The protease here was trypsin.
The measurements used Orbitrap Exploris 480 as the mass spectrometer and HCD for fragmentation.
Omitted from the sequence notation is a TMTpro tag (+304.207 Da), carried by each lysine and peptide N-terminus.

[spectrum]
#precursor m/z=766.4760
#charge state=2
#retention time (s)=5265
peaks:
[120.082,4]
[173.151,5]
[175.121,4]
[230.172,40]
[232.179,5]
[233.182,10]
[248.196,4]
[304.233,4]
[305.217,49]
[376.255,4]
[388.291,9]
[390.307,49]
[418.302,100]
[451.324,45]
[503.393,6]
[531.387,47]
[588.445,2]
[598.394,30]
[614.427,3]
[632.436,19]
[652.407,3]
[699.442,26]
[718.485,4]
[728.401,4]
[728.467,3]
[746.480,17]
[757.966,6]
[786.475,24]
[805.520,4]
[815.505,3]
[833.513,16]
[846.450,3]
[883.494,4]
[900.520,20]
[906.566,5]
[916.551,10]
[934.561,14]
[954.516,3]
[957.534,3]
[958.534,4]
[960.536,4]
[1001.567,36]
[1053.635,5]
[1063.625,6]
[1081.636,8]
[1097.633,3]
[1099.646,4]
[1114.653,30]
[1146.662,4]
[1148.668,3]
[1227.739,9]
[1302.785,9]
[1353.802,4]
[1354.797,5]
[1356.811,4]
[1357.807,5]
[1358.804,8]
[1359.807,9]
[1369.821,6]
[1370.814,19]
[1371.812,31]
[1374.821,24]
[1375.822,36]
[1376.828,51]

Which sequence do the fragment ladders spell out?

The precursor ion at m/z 766.4760 carries charge 2+, so its neutral mass is 1530.937 Da.

The y ladder begins at 19.018 (water plus a proton) and is read from the C-terminus:
y1 451.324: +432.306 = K(+304.21)
y2 598.394: +147.070 = F
y3 699.442: +101.048 = T
y4 786.475: +87.033 = S
y5 900.520: +114.045 = N
y6 1001.567: +101.047 = T
y7 1114.653: +113.086 = L/I
From the last y ion to the whole peptide (MH+): 417.29 = L/I with the terminal +304.21

b series | from N-terminus | start H+ (1.007):
b1 418.302: +417.295 = L/I with the terminal +304.21
b2 531.387: +113.085 = L/I
b3 632.436: +101.049 = T
b4 746.480: +114.044 = N
b5 833.513: +87.033 = S
b6 934.561: +101.048 = T
b7 1081.636: +147.075 = F
End of the b ladder to MH+ - H2O: 432.30 = K(+304.21)

It matches IITNSTFK, which is 1530.927 Da by calculation. Telling L from I takes more than these masses.

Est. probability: 99%
Peak annotations: 120.082 is F immonium | 305.217 is cleaved tag | 390.307 is a1 | 418.302 is b1 | 451.324 is y1 | 503.393 is a2 | 531.387 is b2 | 598.394 is y2 | 614.427 is b3-H2O | 632.436 is b3 | 699.442 is y3 | 718.485 is a4 | 728.467 is b4-H2O | 746.480 is b4 | 757.966 is precursor-NH3 2+ | 786.475 is y4 | 805.520 is a5 | 815.505 is b5-H2O | 833.513 is b5 | 883.494 is y5-NH3 | 900.520 is y5 | 906.566 is a6 | 916.551 is b6-H2O | 934.561 is b6 | 1001.567 is y6 | 1053.635 is a7 | 1063.625 is b7-H2O | 1081.636 is b7 | 1097.633 is y7-NH3 | 1114.653 is y7